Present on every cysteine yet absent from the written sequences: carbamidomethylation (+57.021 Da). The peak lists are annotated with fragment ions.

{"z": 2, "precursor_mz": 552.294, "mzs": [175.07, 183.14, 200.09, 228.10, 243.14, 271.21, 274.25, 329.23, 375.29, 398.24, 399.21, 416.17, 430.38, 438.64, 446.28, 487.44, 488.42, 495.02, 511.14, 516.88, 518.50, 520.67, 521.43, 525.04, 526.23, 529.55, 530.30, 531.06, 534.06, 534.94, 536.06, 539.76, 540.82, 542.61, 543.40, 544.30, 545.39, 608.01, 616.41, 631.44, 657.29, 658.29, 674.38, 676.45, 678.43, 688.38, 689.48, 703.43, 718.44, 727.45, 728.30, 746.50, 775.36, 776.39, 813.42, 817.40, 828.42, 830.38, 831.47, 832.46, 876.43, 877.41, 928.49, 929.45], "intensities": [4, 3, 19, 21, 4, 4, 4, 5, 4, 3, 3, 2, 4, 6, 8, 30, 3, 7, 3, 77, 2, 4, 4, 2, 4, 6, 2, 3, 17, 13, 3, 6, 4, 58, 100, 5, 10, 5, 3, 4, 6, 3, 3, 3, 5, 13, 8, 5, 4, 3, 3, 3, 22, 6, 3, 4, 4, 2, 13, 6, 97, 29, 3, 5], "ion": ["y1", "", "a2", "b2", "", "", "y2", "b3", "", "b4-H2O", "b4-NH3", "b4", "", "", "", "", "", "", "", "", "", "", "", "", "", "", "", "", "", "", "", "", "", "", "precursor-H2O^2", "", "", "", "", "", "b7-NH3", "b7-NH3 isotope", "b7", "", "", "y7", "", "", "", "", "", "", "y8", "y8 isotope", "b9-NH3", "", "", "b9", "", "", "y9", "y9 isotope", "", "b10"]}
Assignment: NITSGNSGVVR
Match confidence: 99%
PTMs: none | Molecular formula: C44H78N16O17 | Measured neutral mass: 1102.573 Da

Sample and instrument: The sample was sourced from Magallana gigas. Sample conditions: material: gill mitochondria; extract: phosphoprotein-enriched mitochondrial proteins. Enzyme: trypsin. Fragments were measured at unit resolution, so match them within 0.5 m/z.